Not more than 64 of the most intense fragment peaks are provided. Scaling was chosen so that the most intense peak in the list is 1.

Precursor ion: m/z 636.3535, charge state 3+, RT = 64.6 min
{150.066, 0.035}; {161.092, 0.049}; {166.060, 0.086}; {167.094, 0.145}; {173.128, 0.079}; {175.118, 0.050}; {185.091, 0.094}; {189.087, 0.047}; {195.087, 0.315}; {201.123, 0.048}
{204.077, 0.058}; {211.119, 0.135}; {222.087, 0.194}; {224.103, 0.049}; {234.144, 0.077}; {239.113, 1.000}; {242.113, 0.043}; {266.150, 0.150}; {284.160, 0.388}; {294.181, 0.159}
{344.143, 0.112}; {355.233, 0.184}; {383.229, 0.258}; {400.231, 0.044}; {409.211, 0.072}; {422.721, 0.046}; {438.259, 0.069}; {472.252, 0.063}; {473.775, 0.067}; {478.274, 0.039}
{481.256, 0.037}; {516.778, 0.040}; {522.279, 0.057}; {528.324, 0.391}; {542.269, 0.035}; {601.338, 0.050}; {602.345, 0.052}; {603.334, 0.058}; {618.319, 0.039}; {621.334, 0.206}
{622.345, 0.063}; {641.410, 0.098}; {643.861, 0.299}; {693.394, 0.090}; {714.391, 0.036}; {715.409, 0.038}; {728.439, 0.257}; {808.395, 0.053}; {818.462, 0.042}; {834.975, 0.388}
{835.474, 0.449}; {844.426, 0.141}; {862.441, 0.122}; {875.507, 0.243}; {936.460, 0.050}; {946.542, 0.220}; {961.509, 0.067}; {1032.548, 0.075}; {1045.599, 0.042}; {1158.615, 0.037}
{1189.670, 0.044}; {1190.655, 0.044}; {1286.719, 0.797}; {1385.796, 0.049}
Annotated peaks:
- y4, 528.324
- y5, 641.410
- y6, 728.439
- y7, 875.507
- y7^2+, 438.259
- y8, 946.542
- y8^2+, 473.775
- y9, 1045.599
- y11, 1189.670
- y12, 1286.719
- y12^2+, 643.861
- y13, 1385.796
- y13^2+, 693.394
- y16^2+, 834.975
- b2, 239.113
- b6, 621.334
- b9, 862.441
- b10, 961.509
- b10^2+, 481.256
- b11, 1032.548
- b11^2+, 516.778
- b9-H2O, 844.426
- b9-H2O^2+, 422.721
- b10-H2O^2+, 472.252
- a2, 211.119
- int SL-CO, 173.128
- int PS, 185.091
- int SL, 201.123
- int PGS-H2O, 224.103
- int PGS, 242.113
- int PSV-H2O, 266.150
- int PSV, 284.160
- int PSVV, 383.229
- y16^2+ iso1, 835.474
Proposed sequence: THPSVVPGSVAFSLPQRK, secure, 99%
Elemental formula: C86H139N25O24
Bonds covered: 10 of 17
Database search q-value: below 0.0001
Protein match: Vesicle-fusing ATPase (NSF, P18708)
Residues: 51-68
Organism: Cricetulus griseus
Neutral mass: 1906.039 Da

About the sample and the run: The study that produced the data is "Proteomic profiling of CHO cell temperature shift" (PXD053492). The sample comes from Cricetulus griseus. Conditions of this sample: strain: CHO-K1 (monoclonal antibody producing); material: cells; medium: SFM-II; treatment: 37 °C (no shift). Proteolysis was carried out with trypsin. Mass spectrometer: Orbitrap Eclipse. Fragmentation method: HCD.